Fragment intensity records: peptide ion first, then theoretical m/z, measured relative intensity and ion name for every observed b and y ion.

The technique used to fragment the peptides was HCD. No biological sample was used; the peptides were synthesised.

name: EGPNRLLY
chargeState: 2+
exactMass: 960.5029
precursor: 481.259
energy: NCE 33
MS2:
182.081 = 999 "y1+"
187.071 = 42 "b2+"
295.165 = 169 "y2+"
334.180 = 42 "b6++"
388.227 = 310 "y6++"
554.268 = 183 "b5+"
564.350 = 141 "y4+"
667.352 = 253 "b6+"
678.393 = 253 "y5+"
775.446 = 281 "y6+"
780.436 = 211 "b7+"
832.468 = 141 "y7+"
//

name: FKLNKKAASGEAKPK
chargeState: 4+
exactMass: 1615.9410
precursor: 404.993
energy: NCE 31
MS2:
147.113 = 360 "y1+"
222.152 = 260 "y4++"
244.166 = 999 "y2+"
276.171 = 120 "b2+"
315.184 = 60 "y6++"
329.526 = 60 "y10+++"
330.203 = 20 "b9+++"
358.701 = 140 "y7++"
372.261 = 120 "y3+"
380.247 = 90 "b6++"
389.255 = 40 "b3+"
392.224 = 20 "b11+++"
394.219 = 100 "y8++"
415.766 = 60 "b7++"
429.738 = 90 "y9++"
443.298 = 300 "y4+"
451.285 = 60 "b8++"
458.602 = 30 "b13+++"
493.785 = 110 "y10++"
494.801 = 70 "b9++"
503.298 = 120 "b4+"
523.311 = 160 "b10++"
557.833 = 110 "y11++"
572.340 = 90 "y5+"
587.833 = 100 "b11++"
614.854 = 40 "y12++"
623.351 = 80 "b12++"
629.362 = 130 "y6+"
631.393 = 40 "b5+"
687.399 = 30 "b13++"
716.394 = 150 "y7+"
787.431 = 70 "y8+"
858.468 = 30 "y9+"
//

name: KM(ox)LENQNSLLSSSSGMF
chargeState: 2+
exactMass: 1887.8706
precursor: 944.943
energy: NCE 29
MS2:
166.086 = 348 "y1+"
276.138 = 130 "b2+"
297.127 = 521 "y2+"
354.148 = 174 "y3+"
389.222 = 87 "b3+"
441.180 = 130 "y4+"
518.264 = 261 "b4+"
528.212 = 174 "y5+"
537.766 = 261 "b9++"
594.308 = 261 "b10++"
615.244 = 217 "y6+"
632.307 = 217 "b5+"
637.824 = 217 "b11++"
681.340 = 87 "b12++"
702.276 = 391 "y7+"
760.366 = 174 "b6+"
796.883 = 174 "b15++"
815.360 = 304 "y8+"
862.403 = 261 "b16++"
874.409 = 261 "b7+"
961.441 = 217 "b8+"
1074.525 = 652 "b9+"
1187.609 = 999 "b10+"
1274.641 = 217 "b11+"
1361.673 = 130 "b12+"
1448.705 = 87 "b13+"
//

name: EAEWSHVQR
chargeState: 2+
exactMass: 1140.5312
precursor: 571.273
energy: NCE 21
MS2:
175.119 = 170 "y1+"
201.087 = 220 "b2+"
303.178 = 260 "y2+"
330.130 = 360 "b3+"
402.246 = 250 "y3+"
406.712 = 320 "y6++"
471.233 = 699 "y7++"
506.752 = 370 "y8++"
516.209 = 160 "b4+"
539.305 = 490 "y4+"
603.241 = 120 "b5+"
626.337 = 999 "y5+"
740.300 = 110 "b6+"
812.416 = 679 "y6+"
839.368 = 190 "b7+"
941.459 = 270 "y7+"
967.427 = 140 "b8+"
//

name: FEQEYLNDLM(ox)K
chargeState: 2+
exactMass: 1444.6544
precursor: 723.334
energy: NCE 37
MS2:
147.113 = 290 "y1+"
277.118 = 889 "b2+"
294.148 = 999 "y2+"
405.177 = 330 "b3+"
407.232 = 460 "y3+"
522.259 = 320 "y4+"
534.219 = 110 "b4+"
585.279 = 20 "y9++"
636.302 = 500 "y5+"
697.283 = 20 "b5+"
749.386 = 310 "y6+"
912.450 = 200 "y7+"
1041.492 = 90 "y8+"
1152.521 = 50 "b9+"
1169.551 = 10 "y9+"
//

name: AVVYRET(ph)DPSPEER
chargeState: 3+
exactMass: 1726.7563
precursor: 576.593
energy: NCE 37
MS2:
171.113 = 230 "b2+"
175.119 = 150 "y1+"
265.632 = 60 "y4++"
270.181 = 20 "b3+"
304.162 = 240 "y2+"
357.674 = 20 "y6++"
433.204 = 50 "y3+"
530.257 = 340 "y4+"
589.346 = 40 "b5+"
617.289 = 80 "y5+"
648.287 = 40 "b11++"
714.342 = 999 "y6+"
718.388 = 20 "b6+"
729.798 = 40 "y11++"
779.333 = 70 "y12++"
829.369 = 40 "y7+"
1014.429 = 30 "b8+"
//

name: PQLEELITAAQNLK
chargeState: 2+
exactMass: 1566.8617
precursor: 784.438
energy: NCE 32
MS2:
147.113 = 180 "y1+"
226.119 = 999 "b2+"
260.197 = 50 "y2+"
339.203 = 410 "b3+"
468.245 = 270 "b4+"
502.298 = 70 "y4+"
573.336 = 220 "y5+"
597.288 = 210 "b5+"
644.373 = 190 "y6+"
710.372 = 190 "b6+"
745.420 = 559 "y7+"
858.504 = 390 "y8+"
971.588 = 230 "y9+"
1100.631 = 230 "y10+"
1229.674 = 320 "y11+"
1342.758 = 460 "y12+"
//